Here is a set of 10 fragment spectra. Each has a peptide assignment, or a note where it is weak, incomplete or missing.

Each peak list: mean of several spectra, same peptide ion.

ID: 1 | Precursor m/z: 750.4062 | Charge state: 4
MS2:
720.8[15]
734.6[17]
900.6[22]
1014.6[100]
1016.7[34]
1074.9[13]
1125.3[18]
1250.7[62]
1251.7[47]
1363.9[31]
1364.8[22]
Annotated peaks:
ion	m/z
y9	1014.6
y11 +HV	1250.7
y12 +L	1363.9
b7-H2O	734.6
y11 M+1	1251.7
y12 M+1	1364.8
Best candidate: VM(ox)GITPHTDGLGLTLLLHVDDTPGLQIR
Estimated confidence: weak
Close rivals: -

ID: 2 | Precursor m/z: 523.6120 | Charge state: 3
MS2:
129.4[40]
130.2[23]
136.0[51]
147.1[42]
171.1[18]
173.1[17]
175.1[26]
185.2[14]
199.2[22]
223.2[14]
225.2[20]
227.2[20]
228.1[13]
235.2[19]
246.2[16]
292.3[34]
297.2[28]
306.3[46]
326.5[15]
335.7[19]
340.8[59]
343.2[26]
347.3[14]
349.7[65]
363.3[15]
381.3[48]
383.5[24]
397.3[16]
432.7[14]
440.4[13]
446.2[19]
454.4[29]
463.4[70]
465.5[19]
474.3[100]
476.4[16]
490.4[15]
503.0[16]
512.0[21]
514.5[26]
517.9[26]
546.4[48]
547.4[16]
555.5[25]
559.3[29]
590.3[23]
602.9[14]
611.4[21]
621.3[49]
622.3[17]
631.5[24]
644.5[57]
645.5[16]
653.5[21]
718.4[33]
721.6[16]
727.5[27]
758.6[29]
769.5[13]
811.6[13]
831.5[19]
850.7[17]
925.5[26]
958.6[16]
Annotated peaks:
ion	m/z
y1 +K	147.1
y2 +V	246.2
y3 +T	347.3
y5 +SI	547.4
y6 +P	644.5
y7 +N	758.6
y9 +SL	958.6
b3 +RGE	343.2
b4 +M	474.3
b5 +H	611.4
b5++	306.3
b6++ +S	349.7
b7 +L	811.6
b8 +N	925.5
b8++	463.4
b9++ +P	512.0
b10++ +S	555.5
b7-H2O++	397.3
b8-H2O++	454.4
b10-H2O++	546.4
b11-H2O++	602.9
b12-H2O++	653.5
precursor-H2O+++	517.9
y6 M+1	645.5
Best candidate: RGEMHSLNPSITVK
Estimated confidence: very strong
Close rivals: -
Theoretical neutral mass: 1567.8141 Da; Bonds covered: 11 of 13

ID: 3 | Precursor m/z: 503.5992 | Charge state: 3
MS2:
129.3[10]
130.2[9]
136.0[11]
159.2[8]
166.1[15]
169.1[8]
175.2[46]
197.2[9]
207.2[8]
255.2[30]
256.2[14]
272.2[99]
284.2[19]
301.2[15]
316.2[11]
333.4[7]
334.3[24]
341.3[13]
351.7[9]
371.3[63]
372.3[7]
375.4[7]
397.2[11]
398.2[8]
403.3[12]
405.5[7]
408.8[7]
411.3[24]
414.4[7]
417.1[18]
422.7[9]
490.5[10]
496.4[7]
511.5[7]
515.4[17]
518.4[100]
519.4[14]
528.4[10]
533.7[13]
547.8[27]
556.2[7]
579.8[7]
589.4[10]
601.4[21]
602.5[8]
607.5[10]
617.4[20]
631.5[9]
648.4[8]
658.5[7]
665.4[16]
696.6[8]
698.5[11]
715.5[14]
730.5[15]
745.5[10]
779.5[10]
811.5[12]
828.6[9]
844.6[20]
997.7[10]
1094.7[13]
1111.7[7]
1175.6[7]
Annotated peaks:
ion	m/z
y1 +R	175.2
y2 +P	272.2
y3 +V	371.3
y4 +F	518.4
y5 +M(ox)	665.4
y5++	333.4
y6 +N	779.5
y9 +PWL	1175.6
b2 +VP	197.2
b3 +H	334.3
b5 +PW	617.4
b6 +L	730.5
b7 +N	844.6
b7++	422.7
b8++ +M(ox)	496.4
y2-NH3	255.2
b3-H2O	316.2
a2	169.1
a4	403.3
a5	589.4
Imm-W	159.2
y3 M+1	372.3
y4 M+1	519.4
Best candidate: VPHPWLNM(ox)FVPR
Estimated confidence: very strong
Close rivals: -
Theoretical neutral mass: 1507.7758 Da; Bonds covered: 9 of 11

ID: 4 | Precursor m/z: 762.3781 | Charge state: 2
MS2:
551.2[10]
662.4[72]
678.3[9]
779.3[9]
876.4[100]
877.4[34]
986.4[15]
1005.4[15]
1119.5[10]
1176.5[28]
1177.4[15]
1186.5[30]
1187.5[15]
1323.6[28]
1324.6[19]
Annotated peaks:
ion	m/z
y5	678.3
y6 +T	779.3
y7 +P	876.4
y8 +E	1005.4
y9 +N	1119.5
y10 +G	1176.5
y11 +F	1323.6
y11++	662.4
b11	1186.5
y9-H2O++	551.2
y7 M+1	877.4
y10 M+1	1177.4
b11 M+1	1187.5
y11 M+1	1324.6
Best candidate: TVFGNEPTKPDYR
Estimated confidence: very strong
Close rivals: -
Theoretical neutral mass: 1522.7416 Da; Bonds covered: 8 of 12

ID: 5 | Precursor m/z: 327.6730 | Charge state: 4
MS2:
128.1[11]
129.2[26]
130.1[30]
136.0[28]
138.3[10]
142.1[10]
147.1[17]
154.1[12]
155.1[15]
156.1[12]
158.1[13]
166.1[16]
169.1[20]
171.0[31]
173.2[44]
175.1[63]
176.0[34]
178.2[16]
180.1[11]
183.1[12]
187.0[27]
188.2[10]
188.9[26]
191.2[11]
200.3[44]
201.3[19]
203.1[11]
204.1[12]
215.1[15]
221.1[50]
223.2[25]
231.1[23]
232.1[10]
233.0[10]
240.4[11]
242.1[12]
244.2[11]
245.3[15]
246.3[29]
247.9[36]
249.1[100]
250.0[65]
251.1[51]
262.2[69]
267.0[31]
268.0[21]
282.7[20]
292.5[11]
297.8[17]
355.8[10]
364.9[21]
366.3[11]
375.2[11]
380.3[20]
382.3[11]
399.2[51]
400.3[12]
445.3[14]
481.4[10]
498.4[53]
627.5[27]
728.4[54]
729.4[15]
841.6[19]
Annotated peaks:
ion	m/z
y1 +R	175.1
y2 +S	262.2
y3 +H	399.2
y3++	200.3
y4 +V	498.4
y6 +TE	728.4
y6++	364.9
y7 +L	841.6
y1-NH3	158.1
a2	173.2
y3 M+1	400.3
y6 M+1	729.4
Best candidate: TVEHLTEVHSR
Estimated confidence: very strong
Close rivals: -
Theoretical neutral mass: 1306.6630 Da; Bonds covered: 6 of 10

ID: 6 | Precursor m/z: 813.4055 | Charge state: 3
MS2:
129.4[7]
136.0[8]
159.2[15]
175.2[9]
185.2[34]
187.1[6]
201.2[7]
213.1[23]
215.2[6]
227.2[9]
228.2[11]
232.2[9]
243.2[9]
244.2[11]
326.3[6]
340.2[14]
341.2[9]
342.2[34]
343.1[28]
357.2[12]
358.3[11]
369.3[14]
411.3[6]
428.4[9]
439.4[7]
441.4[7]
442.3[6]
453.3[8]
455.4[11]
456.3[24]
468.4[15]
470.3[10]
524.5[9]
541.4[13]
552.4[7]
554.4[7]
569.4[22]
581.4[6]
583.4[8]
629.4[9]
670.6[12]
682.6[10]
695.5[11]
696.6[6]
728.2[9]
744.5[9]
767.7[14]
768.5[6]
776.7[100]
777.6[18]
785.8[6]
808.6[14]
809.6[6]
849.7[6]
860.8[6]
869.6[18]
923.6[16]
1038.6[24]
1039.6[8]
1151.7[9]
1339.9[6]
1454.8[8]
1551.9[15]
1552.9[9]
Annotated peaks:
ion	m/z
y1 +R	175.2
y2 +G	232.2
y3 +H	369.3
y4 +V	468.4
y5 +I	581.4
y6 +N	695.5
y7 +I	808.6
y8 +D	923.6
y9 +D	1038.6
y10 +I	1151.7
y12 +ST	1339.9
y12++	670.6
y13 +N(deam)	1454.8
y13++	728.2
y14 +P	1551.9
y14++	776.7
y15++ +W	869.6
b2 +VI	213.1
b3 +E	342.2
b4 +L	455.4
b4++	228.2
y2-NH3	215.2
y14-H2O++	767.7
b5-H2O	552.4
a2	185.2
Imm-W	159.2
y6 M+1	696.6
y7 M+1	809.6
y9 M+1	1039.6
y14 M+1	1552.9
Best candidate: VIELDMWPN(deam)STIDDINIVHGR
Estimated confidence: very strong
Close rivals: -
Theoretical neutral mass: 2437.1948 Da; Bonds covered: 17 of 20

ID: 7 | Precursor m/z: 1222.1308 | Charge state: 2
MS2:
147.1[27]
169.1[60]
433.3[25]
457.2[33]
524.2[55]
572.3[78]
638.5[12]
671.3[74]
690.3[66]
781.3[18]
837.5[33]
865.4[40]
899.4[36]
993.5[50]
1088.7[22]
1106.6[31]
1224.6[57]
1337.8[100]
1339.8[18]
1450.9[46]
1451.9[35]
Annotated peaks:
ion	m/z
y1 +K	147.1
y4 +TLY	524.2
y5 +F	671.3
y11	1337.8
y12 +I	1450.9
b4	433.3
b8	865.4
b9 +Q	993.5
b10 +I	1106.6
b10-H2O	1088.7
a7	690.3
a8	837.5
y13-H2O++ or y13-NH3++	781.3
y12 M+1	1451.9
Best candidate: TPAYDGLFQINPVENIFTLYK
Estimated confidence: strong
Close rivals: -
Theoretical neutral mass: 2442.2471 Da; Bonds covered: 7 of 20

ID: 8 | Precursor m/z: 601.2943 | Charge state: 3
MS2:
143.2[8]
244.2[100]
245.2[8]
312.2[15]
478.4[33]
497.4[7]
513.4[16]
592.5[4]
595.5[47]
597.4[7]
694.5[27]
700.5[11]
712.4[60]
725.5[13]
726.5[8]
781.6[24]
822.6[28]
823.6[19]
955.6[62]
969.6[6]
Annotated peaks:
ion	m/z
y2 +HR	312.2
y5 +VAL	595.5
y6 +V	694.5
y7 +S	781.6
y12++	700.5
y4-H2O	478.4
Best candidate: TMGLC(cam)NTDQSVVALHR
Estimated confidence: strong
Close rivals: -
Theoretical neutral mass: 1800.8611 Da; Bonds covered: 5 of 15

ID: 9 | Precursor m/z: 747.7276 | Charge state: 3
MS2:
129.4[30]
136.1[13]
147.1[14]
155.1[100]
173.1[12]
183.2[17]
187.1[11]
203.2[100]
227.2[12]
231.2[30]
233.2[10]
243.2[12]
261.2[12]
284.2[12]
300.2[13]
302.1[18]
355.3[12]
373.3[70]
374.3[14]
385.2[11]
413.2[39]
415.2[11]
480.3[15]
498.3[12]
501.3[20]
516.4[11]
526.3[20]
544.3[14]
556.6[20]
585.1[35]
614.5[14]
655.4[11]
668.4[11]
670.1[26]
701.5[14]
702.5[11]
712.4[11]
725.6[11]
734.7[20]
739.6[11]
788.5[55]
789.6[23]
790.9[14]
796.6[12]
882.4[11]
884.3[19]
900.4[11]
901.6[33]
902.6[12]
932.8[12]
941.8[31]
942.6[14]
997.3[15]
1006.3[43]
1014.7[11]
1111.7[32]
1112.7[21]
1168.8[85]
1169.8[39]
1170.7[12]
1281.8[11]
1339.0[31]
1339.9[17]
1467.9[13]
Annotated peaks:
ion	m/z
y1 +K	147.1
y3 +PE	373.3
y4 +K	501.3
y5 +L	614.5
y6 +S	701.5
y7 +S	788.5
y8 +L	901.6
y9 +L	1014.7
y10 +P	1111.7
y10++	556.6
y11 +G	1168.8
y11++	585.1
y12 +I	1281.8
y13 +G	1339.0
y13++	670.1
y14 +E	1467.9
y14++	734.7
y15++ +L	790.9
y17++ +GE	884.3
y18++ +N(deam)	941.8
y19++ +E	1006.3
b2 +VM	231.2
y3-H2O	355.3
y14-H2O++	725.6
y18-H2O++	932.8
y19-H2O++	997.3
a2	203.2
y3 M+1	374.3
y7 M+1	789.6
y8 M+1	902.6
y10 M+1	1112.7
y11 M+1	1169.8
y13 M+1	1339.9
Best candidate: VMEN(deam)GELEGIGPLLSSLKPEK
Estimated confidence: very strong
Close rivals: -
Theoretical neutral mass: 2240.1610 Da; Bonds covered: 17 of 20

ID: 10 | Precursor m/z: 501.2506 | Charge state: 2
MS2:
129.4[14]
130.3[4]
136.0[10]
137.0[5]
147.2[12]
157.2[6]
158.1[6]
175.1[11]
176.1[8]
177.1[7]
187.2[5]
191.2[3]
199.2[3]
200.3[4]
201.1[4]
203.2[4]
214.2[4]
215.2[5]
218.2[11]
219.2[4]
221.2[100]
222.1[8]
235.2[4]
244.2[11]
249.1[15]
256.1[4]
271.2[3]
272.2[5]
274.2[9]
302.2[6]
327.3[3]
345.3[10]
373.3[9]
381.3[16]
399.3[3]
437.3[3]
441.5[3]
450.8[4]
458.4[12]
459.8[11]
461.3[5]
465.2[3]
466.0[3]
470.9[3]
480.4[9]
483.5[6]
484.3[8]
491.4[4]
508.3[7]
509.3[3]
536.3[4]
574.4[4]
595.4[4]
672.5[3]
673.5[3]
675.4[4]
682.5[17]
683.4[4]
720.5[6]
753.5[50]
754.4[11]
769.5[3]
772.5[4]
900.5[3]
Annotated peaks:
ion	m/z
y1 +K	147.2
y2 +A	218.2
y3 +Y	381.3
y4 +V	480.4
y5 +D	595.4
y6 +S	682.5
y7 +A	753.5
y8 +F	900.5
y8++	450.8
b2 +TF	249.1
y2-H2O	200.3
b3-H2O	302.2
a2	221.2
y6 M+1	683.4
y7 M+1	754.4
Best candidate: TFASDVYAK
Estimated confidence: very strong
Close rivals: -
Theoretical neutral mass: 1000.4866 Da; Bonds covered: 8 of 8

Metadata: Biological source: Zea mays. The experiment used HCD for fragmentation. MS2 resolution: low (0.5 m/z tolerance).